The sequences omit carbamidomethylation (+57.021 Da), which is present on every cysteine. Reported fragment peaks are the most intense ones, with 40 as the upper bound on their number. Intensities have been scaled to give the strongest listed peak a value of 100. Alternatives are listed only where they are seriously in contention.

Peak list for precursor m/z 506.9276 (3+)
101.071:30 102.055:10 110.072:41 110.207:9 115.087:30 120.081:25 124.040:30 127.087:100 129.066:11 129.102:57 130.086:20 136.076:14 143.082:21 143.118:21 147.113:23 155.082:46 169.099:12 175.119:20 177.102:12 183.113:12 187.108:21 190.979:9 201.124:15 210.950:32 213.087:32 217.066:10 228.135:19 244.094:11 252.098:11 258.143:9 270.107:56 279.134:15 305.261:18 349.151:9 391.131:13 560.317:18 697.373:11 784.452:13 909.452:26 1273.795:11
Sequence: GPDVAGLPDHGQLSR (prob. 0.90)
Modified residues: none
Calculated monoisotopic mass: 1517.7587 Da
Mass error: +1.5 ppm
Share of listed intensity explained: 42%
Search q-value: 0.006
Protein: DNA polymerase I (polA, Q0K851)
Precursor neutral mass: 1517.761 Da
Order not shown by the fragments: G1-P2, V4-L7, P8-D9, G11-S14
Fragment annotation: [(101.07, "Q immonium"), (110.07, "H immonium"), (127.09, "a2"), (155.08, "b2"), (175.12, "y1"), (228.14, "internal VAG"), (252.10, "b3-H2O"), (270.11, "b3"), (560.32, "y5"), (697.37, "y6"), (909.45, "y8")]

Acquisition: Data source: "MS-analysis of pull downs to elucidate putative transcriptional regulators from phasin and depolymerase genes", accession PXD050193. The material is from Cupriavidus necator H16. Protease: trypsin. Instrument of acquisition: Q Exactive HF. Where isotope peaks gave a fragment's charge, it was converted to its singly charged m/z.